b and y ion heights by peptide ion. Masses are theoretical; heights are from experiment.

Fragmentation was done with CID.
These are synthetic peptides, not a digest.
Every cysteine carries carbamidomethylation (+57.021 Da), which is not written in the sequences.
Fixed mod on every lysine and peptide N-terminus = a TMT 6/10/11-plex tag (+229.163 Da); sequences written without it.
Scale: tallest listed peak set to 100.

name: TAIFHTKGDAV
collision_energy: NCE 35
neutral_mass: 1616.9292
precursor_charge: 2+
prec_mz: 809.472
moz: [331.218, 402.255, 478.772, 515.339, 608.848, 629.390, 644.367, 657.900, 662.407, 715.414, 718.430, 750.932, 799.466, 819.477, 900.514, 956.536, 1103.605, 1216.689, 1257.772, 1287.726]
RelativeIntensity: [4, 5, 2, 9, 4, 59, 5, 5, 9, 100, 7, 45, 14, 4, 2, 7, 9, 4, 4, 2]
assignment: ["b1", "b2", "y7(2+)", "b3", "y9(2+)", "b7(2+)", "y10(2+)", "b8(2+)", "b4", "b9(2+)", "y5", "b10(2+)", "b5", "y6", "b6", "y7", "y8", "y9", "b7", "y10"]

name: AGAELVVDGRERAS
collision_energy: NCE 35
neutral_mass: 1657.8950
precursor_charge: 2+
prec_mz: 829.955
moz: [301.207, 333.188, 358.229, 429.266, 445.228, 462.231, 494.762, 551.304, 558.308, 599.343, 615.826, 618.332, 651.344, 663.864, 671.393, 675.353, 679.855, 741.915, 770.461, 777.433, 790.380, 869.529, 984.556, 1041.578, 1101.601, 1197.679, 1326.721, 1358.702]
RelativeIntensity: [3, 5, 4, 5, 2, 2, 1, 2, 16, 2, 4, 2, 4, 4, 14, 69, 3, 15, 21, 30, 16, 8, 100, 1, 3, 2, 3, 1]
assignment: ["b1", "y3", "b2", "b3", "y8(2+)", "y4", "y9(2+)", "y10(2+)", "b4", "b10(2+)", "y11(2+)", "y5", "y12(2+)", "b11(2+)", "b5", "y6", "y13(2+)", "b12(2+)", "b6", "b13(2+)", "y7", "b7", "b8", "b9", "y10", "b10", "b11", "y13"]

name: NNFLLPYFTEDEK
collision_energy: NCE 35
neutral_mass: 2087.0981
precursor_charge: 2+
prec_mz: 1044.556
moz: [344.213, 376.276, 458.256, 505.318, 605.324, 620.345, 718.409, 749.388, 815.932, 831.493, 850.436, 997.504, 1091.609, 1160.567, 1238.677, 1257.620, 1339.725, 1370.704, 1468.767, 1483.788, 1583.794, 1630.857, 1712.837, 1744.900]
RelativeIntensity: [4, 6, 8, 24, 28, 9, 56, 3, 4, 80, 6, 9, 4, 4, 3, 100, 2, 19, 3, 7, 12, 3, 2, 1]
assignment: ["b1", "y1", "b2", "y2", "b3", "y3", "b4", "y4", "y11(2+)", "b5", "y5", "y6", "b7", "y7", "b8", "y8", "b9", "y9", "b10", "y10", "b11", "y11", "b12", "y12"]

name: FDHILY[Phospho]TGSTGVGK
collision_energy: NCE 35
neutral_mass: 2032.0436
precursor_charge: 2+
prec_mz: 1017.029
moz: [376.276, 377.239, 417.748, 433.297, 468.272, 492.266, 532.366, 589.387, 600.289, 628.799, 629.324, 646.328, 672.315, 690.435, 702.870, 722.839, 742.409, 751.350, 771.400, 777.467, 800.884, 828.913, 834.488, 855.493, 935.536, 1098.522, 1178.566, 1199.570, 1256.591, 1291.650, 1343.623, 1404.734, 1444.671, 1501.693, 1541.793, 1600.761, 1656.820, 1657.782]
RelativeIntensity: [89, 25, 3, 42, 3, 100, 14, 24, 7, 10, 50, 7, 19, 26, 11, 5, 55, 2, 27, 31, 27, 10, 35, 41, 83, 28, 23, 12, 8, 61, 7, 20, 18, 2, 77, 24, 16, 28]
assignment: ["y1", "b1", "y7(2+)", "y2", "y8(2+)", "b2", "y3", "y4", "b7(2+)", "b8(2+)", "b3", "y10(2+)", "b9(2+)", "y5", "y11(2+)", "b10(2+)", "b4", "b11(2+)", "y12(2+)", "y6", "b12(2+)", "y13(2+)", "y7", "b5", "y8", "b6", "y9", "b7", "b8", "y10", "b9", "y11", "b10", "b11", "y12", "b12", "y13", "b13"]

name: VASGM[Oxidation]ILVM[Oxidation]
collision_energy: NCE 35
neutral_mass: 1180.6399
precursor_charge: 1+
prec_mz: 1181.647
moz: [400.276, 487.308, 544.329, 691.365, 804.449, 853.416, 917.533, 1016.601]
RelativeIntensity: [2, 2, 3, 7, 18, 18, 37, 100]
assignment: ["b2", "b3", "b4", "b5", "b6", "y8", "b7", "b8"]